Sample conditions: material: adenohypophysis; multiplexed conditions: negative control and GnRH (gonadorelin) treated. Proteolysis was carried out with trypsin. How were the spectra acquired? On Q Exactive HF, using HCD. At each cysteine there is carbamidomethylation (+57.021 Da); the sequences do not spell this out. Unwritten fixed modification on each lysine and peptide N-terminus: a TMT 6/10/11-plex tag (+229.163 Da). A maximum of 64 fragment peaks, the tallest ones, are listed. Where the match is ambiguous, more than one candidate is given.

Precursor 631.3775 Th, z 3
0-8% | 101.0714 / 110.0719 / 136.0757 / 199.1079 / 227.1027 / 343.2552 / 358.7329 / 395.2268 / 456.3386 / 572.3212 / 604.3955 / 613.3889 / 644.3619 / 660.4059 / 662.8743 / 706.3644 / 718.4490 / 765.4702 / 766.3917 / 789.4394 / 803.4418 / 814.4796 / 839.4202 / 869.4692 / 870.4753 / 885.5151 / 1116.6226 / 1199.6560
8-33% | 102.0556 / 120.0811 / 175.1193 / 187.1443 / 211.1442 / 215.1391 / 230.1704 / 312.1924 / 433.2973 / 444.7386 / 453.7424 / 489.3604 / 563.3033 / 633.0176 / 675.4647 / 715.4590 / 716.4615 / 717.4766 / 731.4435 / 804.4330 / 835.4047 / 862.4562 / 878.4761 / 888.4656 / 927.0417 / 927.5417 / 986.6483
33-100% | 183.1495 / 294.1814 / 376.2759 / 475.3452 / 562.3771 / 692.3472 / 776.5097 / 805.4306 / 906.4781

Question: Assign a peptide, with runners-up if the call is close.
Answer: FAN(+0.98)EITPITISVK
ID confidence: 0.95

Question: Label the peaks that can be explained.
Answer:
imm(E)	102.0556
imm(F)	120.0811
int(PI-CO)	183.1495
int(IT-CO)	187.1443
int(TP)	199.1079
int(PI)	211.1442
int(IT)	215.1391
cleaved tag	230.1704
int(ITP-H2O)	294.1814
int(ITP)	312.1924
y1	376.2759
y2	475.3452
y3	562.3771
b3	563.3033
y4	675.4647
b4	692.3472
y5	776.5097
b5	805.4306
b6-H2O	888.4656
b6	906.4781
y7	986.6483
b8	1116.6226
b9-H2O	1199.6560

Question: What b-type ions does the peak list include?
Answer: b3, b4, b5, b6 and b8.